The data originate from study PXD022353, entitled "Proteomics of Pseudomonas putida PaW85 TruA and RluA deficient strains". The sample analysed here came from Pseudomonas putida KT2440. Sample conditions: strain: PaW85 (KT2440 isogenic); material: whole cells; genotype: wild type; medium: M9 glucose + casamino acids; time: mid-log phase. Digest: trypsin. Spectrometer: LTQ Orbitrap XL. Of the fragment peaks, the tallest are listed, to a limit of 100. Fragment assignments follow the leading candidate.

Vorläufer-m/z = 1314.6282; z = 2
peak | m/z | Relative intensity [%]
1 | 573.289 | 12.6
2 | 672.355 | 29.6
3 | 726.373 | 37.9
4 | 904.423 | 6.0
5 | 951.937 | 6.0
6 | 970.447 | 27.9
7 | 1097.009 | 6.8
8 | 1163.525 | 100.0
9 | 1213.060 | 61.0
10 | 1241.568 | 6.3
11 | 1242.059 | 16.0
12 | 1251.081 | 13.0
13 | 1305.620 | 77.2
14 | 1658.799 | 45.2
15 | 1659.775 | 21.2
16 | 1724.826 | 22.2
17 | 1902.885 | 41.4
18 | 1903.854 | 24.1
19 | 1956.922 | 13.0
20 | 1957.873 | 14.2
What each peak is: b5 573.289 | b6 672.355 | y6 726.373 | b17 2+ 951.937 | y8 970.447 | y19 2+ 1097.009 | b20 2+ 1163.525 | b21 2+ 1213.060 | b22 2+ 1241.568 | b22 2+ iso1 1242.059 | precursor-H2O 2+ 1305.620 | b15 1658.799 | b17 1902.885
Candidate peptides:
1. GIQHHVTMPSRDALDEDFFEVGK (0.85)
2. GIQHHVTM[+15.9949]PARDALDEDFFEVGK (0.05)
Elemental formula: C115H174N32O37S; Calculated monoisotopic mass: 2627.2438 Da; Cleavages seen: 8 of 22; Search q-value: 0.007; Taxon: Pseudomonas putida; Neutral mass: 2627.242 Da; Residues whose order the peaks leave open: G1-H4, T7-D15, E16-D17, F18-E20